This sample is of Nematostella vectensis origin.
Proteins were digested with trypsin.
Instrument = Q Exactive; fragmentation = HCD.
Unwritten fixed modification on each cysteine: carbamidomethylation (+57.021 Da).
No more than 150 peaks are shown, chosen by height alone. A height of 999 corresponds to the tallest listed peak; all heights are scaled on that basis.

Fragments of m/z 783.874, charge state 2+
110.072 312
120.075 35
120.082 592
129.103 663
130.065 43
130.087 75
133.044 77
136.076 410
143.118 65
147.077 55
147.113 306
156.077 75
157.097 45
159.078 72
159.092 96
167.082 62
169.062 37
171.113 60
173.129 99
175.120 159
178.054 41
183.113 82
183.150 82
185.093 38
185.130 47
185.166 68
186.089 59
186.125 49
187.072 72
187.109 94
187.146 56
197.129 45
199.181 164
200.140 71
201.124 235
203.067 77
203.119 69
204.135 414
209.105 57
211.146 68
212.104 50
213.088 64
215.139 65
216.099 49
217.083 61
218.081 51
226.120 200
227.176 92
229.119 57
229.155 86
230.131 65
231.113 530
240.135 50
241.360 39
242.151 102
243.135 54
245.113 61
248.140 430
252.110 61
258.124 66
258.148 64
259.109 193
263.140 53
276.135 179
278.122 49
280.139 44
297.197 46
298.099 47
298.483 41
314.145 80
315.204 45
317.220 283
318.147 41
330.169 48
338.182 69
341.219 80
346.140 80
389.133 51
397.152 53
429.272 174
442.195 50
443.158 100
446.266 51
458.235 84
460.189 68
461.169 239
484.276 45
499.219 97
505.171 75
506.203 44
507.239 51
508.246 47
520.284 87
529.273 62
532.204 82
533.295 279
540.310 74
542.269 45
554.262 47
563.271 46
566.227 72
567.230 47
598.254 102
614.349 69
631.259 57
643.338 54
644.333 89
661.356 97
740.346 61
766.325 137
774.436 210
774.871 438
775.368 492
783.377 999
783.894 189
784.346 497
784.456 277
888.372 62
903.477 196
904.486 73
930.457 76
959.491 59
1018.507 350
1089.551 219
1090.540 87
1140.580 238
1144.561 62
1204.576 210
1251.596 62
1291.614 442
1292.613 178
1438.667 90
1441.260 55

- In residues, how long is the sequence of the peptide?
  The peptide is 14 residues long.

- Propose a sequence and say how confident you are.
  {"QFSDADEIQSELGK": 0.99}

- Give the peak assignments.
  [(120.082, "immonium F"), (129.103, "y1-H2O"), (130.087, "y1-NH3"), (143.118, "internal LG-CO"), (147.113, "y1"), (159.078, "internal DA-CO"), (171.113, "internal LG"), (186.125, "y2-H2O"), (187.072, "internal DA"), (187.109, "y2-NH3"), (203.067, "internal SD"), (204.135, "y2"), (215.139, "internal EI-CO"), (216.099, "internal QS"), (217.083, "internal SE"), (242.151, "internal IQ"), (243.135, "internal EI"), (248.140, "a2"), (258.124, "b2-H2O"), (259.109, "b2-NH3"), (276.135, "b2"), (317.220, "y3"), (330.169, "internal SEL"), (346.140, "b3-NH3"), (389.133, "internal SDAD"), (446.266, "y4"), (460.189, "b4-H2O"), (461.169, "b4-NH3"), (532.204, "b5-NH3"), (533.295, "y5"), (643.338, "y6-H2O"), (644.333, "y6-NH3"), (661.356, "y6"), (774.436, "y7"), (774.871, "parent-H2O++"), (775.368, "parent-NH3++"), (888.372, "b8-H2O"), (903.477, "y8"), (904.486, "y8 M+1"), (1018.507, "y9"), (1089.551, "y10"), (1204.576, "y11"), (1291.614, "y12"), (1292.613, "y12 M+1"), (1438.667, "y13")]

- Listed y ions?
  y1, y2, y3, y4, y5, y6, y7, y8, y9, y10, y11, y12 and y13.

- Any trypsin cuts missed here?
  No missed sites.